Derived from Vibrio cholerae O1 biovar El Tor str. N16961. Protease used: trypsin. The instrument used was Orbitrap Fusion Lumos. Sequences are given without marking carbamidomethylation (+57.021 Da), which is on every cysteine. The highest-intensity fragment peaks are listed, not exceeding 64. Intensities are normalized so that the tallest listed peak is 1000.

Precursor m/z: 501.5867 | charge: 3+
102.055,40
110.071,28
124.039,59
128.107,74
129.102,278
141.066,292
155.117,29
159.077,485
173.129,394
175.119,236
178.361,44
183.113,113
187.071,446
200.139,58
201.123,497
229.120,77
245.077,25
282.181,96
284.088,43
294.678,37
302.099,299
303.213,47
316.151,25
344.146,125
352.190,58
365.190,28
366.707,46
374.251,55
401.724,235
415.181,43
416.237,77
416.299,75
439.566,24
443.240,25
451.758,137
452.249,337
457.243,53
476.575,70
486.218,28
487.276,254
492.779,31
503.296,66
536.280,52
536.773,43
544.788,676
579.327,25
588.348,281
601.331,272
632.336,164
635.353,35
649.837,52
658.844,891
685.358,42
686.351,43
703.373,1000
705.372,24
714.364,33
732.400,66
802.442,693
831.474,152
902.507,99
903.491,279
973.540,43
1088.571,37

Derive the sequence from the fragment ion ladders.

With m/z 501.5867 and charge 3+, the precursor has a neutral mass of 1501.738 Da.

With water plus a proton (19.018) as the starting point, the y ladder from the C-terminus reads:
y1 175.119: +156.101 = R
y2 303.213: +128.094 = K
y3 374.251: +71.038 = A
y4 503.296: +129.045 = E
y5 632.336: +129.040 = E
y6 703.373: +71.037 = A
y7 831.474: +128.101 = K
y8 902.507: +71.033 = A
y9 973.540: +71.033 = A
y10 1088.571: +115.031 = D
What is left from the last y ion to MH+: 414.17 = an unassigned stretch

b series read N-terminus first; origin at a proton (1.007):
b 187.071: +186.064 = a gap consistent with W, or A + D, or E + G
b 302.099: +115.028 = D
b 415.181: +113.082 = L/I

What the steps support is [186.064]DLDAAKAEEAKR; they leave the rest open. I and L are not distinguished.

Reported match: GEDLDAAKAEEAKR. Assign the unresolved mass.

186.064: GE, 186.064 by calculation
Total: 1501.737 Da calculated, 1501.738 Da from the precursor.

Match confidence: 0.99
Annotation:
Imm-E	102.055
a2+	159.077
y1+	175.119
b2+	187.071
internal AK	200.139
internal DL-CO	201.123
internal DL	229.120
internal ED	245.077
b3-H2O+	284.088
b3+	302.099
y2+	303.213
internal DLD	344.146
y6++	352.190
y3+	374.251
b4+	415.181
y7++	416.237
y12+++	439.566
y8-NH3++	443.240
y8++	451.758
y9++	487.276
y4+	503.296
y10-NH3++	536.280
y10++	544.788
y11++	601.331
y5+	632.336
y12-H2O++	649.837
y12++	658.844
y6-H2O+	685.358
y6-NH3+	686.351
y6+	703.373
y13-H2O++	714.364
y7+	831.474
y8+	902.507
y9+	973.540
y10+	1088.571